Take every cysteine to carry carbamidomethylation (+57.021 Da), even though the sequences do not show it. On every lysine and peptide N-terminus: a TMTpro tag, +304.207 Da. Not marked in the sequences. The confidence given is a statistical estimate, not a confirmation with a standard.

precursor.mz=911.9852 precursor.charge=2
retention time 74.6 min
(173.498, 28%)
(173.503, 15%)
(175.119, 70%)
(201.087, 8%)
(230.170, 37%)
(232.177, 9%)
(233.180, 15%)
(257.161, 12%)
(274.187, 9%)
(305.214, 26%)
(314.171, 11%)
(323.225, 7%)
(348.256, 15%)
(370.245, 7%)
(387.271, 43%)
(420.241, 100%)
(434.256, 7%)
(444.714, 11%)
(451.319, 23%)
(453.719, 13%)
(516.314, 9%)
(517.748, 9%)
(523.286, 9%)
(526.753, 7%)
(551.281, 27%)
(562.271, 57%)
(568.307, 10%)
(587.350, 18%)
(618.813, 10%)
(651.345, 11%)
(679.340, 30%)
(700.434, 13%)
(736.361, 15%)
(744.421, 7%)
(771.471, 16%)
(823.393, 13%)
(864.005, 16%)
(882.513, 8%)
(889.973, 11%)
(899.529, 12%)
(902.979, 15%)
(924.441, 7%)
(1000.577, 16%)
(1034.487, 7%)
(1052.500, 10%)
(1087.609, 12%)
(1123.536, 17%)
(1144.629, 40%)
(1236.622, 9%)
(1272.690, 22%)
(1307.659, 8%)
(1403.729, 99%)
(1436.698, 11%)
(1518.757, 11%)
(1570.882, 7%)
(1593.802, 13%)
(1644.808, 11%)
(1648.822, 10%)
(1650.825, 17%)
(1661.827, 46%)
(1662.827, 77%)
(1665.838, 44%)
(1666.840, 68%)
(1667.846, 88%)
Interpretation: DMQGSTQALAEIVR
Confidence in the match: secure
Formula: C70[13C]7H132N20[15N]2O26S | Share of listed intensity explained: 51% | Cleavages seen: 13 of 13 | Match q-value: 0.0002 | Taxon: Rattus norvegicus | Precursor neutral mass: 1821.956 Da | Residues the ladder does not order: none
Peak annotations: y1 (175.119), int(AE) (201.087), y2-NH3 (257.161), y2 (274.187), intact tag (305.214), int(LAE) (314.171), y3-NH3 (370.245), y3 (387.271), b1 (420.241), y4 (516.314), a2 (523.286), b2 (551.281), y5 (587.350), a3 (651.345), b3 (679.340), y6 (700.434), b4 (736.361), y7 (771.471), b5 (823.393), y8 (899.529), precursor-H2O^2+ (902.979), b6 (924.441), y9 (1000.577), b7-H2O (1034.487), b7 (1052.500), y10 (1087.609), b8 (1123.536), y11 (1144.629), b9 (1236.622), y12 (1272.690), b10 (1307.659), y13 (1403.729), b11 (1436.698)

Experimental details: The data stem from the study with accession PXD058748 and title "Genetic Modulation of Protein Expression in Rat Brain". Sample organism: Rattus norvegicus. Enzyme: trypsin. How were the spectra acquired? On Orbitrap Fusion, using HCD.